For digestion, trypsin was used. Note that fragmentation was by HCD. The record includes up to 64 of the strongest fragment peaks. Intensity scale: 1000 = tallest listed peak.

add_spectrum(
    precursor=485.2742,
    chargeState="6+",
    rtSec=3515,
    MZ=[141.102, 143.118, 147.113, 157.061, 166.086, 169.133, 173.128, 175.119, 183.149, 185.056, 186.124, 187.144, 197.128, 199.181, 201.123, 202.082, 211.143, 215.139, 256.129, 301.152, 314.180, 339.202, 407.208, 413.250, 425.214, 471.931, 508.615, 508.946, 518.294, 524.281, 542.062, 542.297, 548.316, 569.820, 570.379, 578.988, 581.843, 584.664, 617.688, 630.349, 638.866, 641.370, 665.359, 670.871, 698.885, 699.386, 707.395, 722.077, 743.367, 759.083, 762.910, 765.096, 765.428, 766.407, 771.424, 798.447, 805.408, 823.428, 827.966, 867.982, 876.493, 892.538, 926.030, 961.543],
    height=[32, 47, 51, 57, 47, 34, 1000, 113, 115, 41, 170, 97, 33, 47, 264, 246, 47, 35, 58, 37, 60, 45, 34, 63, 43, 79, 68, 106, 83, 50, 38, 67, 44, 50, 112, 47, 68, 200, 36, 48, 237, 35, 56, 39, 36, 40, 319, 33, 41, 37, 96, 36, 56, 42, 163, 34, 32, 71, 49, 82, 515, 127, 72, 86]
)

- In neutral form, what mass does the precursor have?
  Neutral mass: 2905.602 Da; formula: (m/z − 1.00728) × 6.

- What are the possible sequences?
  SLLSNVEGGKAVPIQHNNRPPQPLKGR
How sure: 99%
Other contenders: none found

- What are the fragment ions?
  169.13 = int. VP-CO, 173.13 = a2, 175.12 = y1, 183.15 = int. PI-CO, 186.12 = int. GK, 197.13 = int. VP, 201.12 = b2, 202.08 = int. SN, 211.14 = int. PI, 301.15 = int. SNV, 314.18 = int. GGKA, 339.20 = int. PIQ, 471.93 = y12+++, 581.84 = y10++, 584.66 = y15+++, 617.69 = y16+++, 630.35 = y11-NH3++, 638.87 = y11++, 641.37 = y17+++, 698.89 = y12-NH3++, 699.39 = y12-NH3++ isotope, 707.40 = y12++, 722.08 = y20+++, 762.91 = y13-NH3++, 765.10 = y21+++, 765.43 = y21+++ isotope, 771.42 = y13++, 827.97 = y14++, 867.98 = y15-NH3++, 876.49 = y15++, 892.54 = y8, 926.03 = y16++, 961.54 = y17++

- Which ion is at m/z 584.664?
  Assignment for m/z 584.664: y15+++, i.e. the last 15 residues (PIQHNNRPPQPLKGR), charge 3+.

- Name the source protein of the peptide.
  Carbonic anhydrase 1 (CA1, P00917), residues 229 to 255.

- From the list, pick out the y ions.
  y1, y8, y10, y11, y12, y13, y14, y15, y16, y17, y20 and y21.

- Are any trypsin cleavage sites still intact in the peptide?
  The peptide has 2, after K10 and K25.